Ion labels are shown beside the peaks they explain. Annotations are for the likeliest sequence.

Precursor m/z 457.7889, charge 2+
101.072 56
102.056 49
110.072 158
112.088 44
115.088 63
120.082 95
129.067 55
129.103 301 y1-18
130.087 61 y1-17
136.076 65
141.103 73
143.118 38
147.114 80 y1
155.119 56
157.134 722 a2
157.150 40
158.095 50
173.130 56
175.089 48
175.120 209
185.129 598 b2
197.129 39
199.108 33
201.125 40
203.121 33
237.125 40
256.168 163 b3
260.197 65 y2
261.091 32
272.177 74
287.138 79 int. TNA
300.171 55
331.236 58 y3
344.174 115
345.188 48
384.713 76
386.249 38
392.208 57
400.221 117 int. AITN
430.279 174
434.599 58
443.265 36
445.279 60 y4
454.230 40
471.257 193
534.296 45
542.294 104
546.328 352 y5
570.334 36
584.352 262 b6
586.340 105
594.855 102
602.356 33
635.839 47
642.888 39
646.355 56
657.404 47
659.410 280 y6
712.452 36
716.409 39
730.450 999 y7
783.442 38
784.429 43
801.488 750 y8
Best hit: IAAITNAIK
Certainty: 99%
PTMs: none
Theoretical neutral mass: 913.5597 Da
Precursor mass error: +3.9 ppm
Intensity explained: 61%
Backbone bonds with an ion: 8 of 8
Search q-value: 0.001
Cleavage: one end was not made by the enzyme
Residues the ladder does not order: none

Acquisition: The sample originates from Desulfofundulus sp. TPOSR. Sample conditions: strain: TPOSR (DSM 110707); genome: GCF_011393055.1; material: cells; treatment: lactate (20 mM) as electron donor; time: mid-exponential phase. Proteolysis: trypsin. Acquisition: HCD on Orbitrap Exploris 480.